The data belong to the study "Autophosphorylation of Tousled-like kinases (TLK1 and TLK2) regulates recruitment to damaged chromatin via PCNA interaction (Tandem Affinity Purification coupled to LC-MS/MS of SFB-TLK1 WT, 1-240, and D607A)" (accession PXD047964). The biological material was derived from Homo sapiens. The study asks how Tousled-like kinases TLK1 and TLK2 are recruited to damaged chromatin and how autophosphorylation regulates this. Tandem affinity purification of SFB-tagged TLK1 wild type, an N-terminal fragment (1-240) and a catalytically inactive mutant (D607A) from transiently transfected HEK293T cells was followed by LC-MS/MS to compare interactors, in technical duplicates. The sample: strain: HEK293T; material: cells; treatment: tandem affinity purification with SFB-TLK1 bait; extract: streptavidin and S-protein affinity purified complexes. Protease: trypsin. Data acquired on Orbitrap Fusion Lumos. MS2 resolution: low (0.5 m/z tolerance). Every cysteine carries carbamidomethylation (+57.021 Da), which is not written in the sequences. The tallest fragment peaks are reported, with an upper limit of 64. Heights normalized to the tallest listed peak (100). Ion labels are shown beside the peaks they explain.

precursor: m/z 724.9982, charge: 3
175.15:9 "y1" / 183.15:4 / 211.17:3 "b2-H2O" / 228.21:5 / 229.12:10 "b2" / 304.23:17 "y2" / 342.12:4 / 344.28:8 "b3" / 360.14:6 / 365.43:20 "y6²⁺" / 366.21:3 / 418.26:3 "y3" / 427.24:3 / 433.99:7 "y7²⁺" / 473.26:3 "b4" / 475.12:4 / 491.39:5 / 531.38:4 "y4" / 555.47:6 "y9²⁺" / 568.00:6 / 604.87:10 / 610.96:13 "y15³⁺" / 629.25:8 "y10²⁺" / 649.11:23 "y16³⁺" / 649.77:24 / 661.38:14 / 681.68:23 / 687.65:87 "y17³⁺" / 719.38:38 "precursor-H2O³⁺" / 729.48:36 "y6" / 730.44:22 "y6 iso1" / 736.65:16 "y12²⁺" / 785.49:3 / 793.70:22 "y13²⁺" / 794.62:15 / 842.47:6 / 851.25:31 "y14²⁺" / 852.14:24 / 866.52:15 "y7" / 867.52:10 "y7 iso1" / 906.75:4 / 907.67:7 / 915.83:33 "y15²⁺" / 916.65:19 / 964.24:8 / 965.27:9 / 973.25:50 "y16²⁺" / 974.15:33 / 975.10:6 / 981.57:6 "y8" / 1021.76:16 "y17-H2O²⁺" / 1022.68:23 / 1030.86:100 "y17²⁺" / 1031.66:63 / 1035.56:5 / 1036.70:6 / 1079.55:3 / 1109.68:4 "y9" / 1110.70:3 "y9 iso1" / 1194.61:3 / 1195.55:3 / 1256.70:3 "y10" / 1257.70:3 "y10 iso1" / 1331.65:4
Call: IN[+0.9840]N[+0.9840]EDNSQFKDHPTLNER
Estimated probability: 40%
Alternative assignments: INNEDN[+0.9840]SQ[+0.9840]FKDHPTLNER, probability 30%; INN[+0.9840]EDN[+0.9840]SQFKDHPTLNER, probability 10%; IN[+0.9840]NEDN[+0.9840]SQFKDHPTLNER, probability 5%
Taxon: Homo sapiens
Precursor neutral mass: 2171.973 Da